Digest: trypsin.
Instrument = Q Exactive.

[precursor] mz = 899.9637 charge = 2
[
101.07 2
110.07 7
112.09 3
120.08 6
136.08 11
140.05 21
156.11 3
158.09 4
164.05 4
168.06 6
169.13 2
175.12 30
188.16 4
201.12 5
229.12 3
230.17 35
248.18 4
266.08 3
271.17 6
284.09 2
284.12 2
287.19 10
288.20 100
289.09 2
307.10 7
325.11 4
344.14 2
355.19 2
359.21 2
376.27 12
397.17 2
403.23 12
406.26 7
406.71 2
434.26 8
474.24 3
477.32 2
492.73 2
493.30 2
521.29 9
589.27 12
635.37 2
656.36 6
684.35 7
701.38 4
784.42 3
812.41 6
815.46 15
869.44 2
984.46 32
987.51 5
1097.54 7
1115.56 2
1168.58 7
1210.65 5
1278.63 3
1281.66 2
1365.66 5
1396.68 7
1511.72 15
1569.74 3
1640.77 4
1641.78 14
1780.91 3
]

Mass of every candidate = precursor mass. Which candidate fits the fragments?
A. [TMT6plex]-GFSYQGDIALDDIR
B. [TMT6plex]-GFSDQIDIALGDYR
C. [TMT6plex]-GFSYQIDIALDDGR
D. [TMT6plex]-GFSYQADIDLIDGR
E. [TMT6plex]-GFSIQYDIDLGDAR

Choice A, [TMT6plex]-GFSYQGDIALDDIR. b and y ions matched: 20 for A, 6 for B, 10 for C, 10 for D and 6 for E.

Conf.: almost certain, 99%
Interpreted peaks:
imm Q 101.07
imm R-NH3 112.09
imm F 120.08
imm Y 136.08
y1-NH3 158.09
y1 175.12
internal-DI-CO 201.12
internal-DI 229.12
whole tag 230.17
y2-NH3 271.17
b1 287.19
y2 288.20
internal-LDD 344.14
y3 403.23
a2 406.26
b2 434.26
a3 493.30
b3 521.29
a4 656.36
b4 684.35
a5 784.42
b5 812.41
y7 815.46
b6 869.44
b7 984.46
y9 987.51
b8 1097.54
y10 1115.56
b9 1168.58
y11 1278.63
b10 1281.66
y12 1365.66
b11 1396.68
b12 1511.72